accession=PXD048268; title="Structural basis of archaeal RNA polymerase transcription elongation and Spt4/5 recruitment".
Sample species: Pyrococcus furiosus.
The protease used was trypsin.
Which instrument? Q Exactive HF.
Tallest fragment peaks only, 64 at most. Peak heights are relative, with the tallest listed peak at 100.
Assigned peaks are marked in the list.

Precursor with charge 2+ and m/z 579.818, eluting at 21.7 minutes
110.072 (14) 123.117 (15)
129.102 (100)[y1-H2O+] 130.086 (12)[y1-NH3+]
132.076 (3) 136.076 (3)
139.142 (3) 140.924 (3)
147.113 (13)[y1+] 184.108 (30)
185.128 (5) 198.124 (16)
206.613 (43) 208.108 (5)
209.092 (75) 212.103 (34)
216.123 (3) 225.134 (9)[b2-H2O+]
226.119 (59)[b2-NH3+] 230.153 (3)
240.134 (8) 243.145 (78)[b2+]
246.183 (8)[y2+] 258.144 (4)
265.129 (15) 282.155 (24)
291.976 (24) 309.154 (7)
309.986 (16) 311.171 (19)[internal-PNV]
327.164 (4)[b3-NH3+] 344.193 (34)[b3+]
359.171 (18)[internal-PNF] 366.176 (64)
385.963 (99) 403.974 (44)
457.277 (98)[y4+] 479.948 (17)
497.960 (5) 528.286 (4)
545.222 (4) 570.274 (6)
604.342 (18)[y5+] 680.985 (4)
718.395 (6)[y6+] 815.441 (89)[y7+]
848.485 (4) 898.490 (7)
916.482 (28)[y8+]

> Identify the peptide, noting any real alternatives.
NKTPNFPNVK - 99%

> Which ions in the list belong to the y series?
y1, y2, y4, y5, y6, y7 and y8.

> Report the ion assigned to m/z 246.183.
That peak, m/z 246.183, is y2+: the last 2 residues (VK), charge 1+.

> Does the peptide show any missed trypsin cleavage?
Yes; the enzyme missed 1, after K2.